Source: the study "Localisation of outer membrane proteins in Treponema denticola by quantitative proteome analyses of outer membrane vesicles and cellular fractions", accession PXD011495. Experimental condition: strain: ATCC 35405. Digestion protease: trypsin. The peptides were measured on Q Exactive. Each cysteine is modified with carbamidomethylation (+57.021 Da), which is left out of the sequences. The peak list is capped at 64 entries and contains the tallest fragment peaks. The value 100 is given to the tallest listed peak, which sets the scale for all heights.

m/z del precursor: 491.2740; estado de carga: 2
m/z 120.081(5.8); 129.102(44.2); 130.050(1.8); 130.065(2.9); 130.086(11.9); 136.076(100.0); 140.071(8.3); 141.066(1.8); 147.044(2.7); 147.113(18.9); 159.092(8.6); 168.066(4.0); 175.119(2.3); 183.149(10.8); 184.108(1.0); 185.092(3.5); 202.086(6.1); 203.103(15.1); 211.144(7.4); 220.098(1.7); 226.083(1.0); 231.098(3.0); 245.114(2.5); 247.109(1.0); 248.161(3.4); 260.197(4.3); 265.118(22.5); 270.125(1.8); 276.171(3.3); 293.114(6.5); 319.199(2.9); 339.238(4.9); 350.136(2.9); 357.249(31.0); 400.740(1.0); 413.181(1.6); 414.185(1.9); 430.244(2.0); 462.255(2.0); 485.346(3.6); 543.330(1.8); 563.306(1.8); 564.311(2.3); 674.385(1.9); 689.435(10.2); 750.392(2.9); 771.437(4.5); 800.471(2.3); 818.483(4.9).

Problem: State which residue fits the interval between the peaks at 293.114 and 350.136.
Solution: Gap of 57.022 observed, consistent with residue mass 57.021 for glycine (G).

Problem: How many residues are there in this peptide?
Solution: 8 residues in total.

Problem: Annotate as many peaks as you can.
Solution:
mz,ion
147.11,y1 +K
260.20,y2 +I
357.25,y3 +P
485.35,y4 +K
689.44,y6 +GF
818.48,y7 +E
293.11,b2 +YE
350.14,b3 +G
129.10,y1-H2O
130.09,y1-NH3
339.24,y3-H2O
800.47,y7-H2O
400.74,y7-H2O++
265.12,a2
183.15,int. PI-CO
211.14,int. PI
276.17,int. FK
430.24,int. GFKP
120.08,imm F
136.08,imm Y

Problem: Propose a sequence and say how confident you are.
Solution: YEGFKPIK (99%)

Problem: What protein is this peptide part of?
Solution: S-adenosylmethionine synthase (metK, Q73JR4), residues 179 to 186.

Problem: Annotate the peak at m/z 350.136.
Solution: Ion b3 is the peak at m/z 350.136: the first 3 residues (YEG), charge 1+.

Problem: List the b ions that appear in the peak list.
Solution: b2 and b3.

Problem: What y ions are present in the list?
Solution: y1, y2, y3, y4, y6 and y7.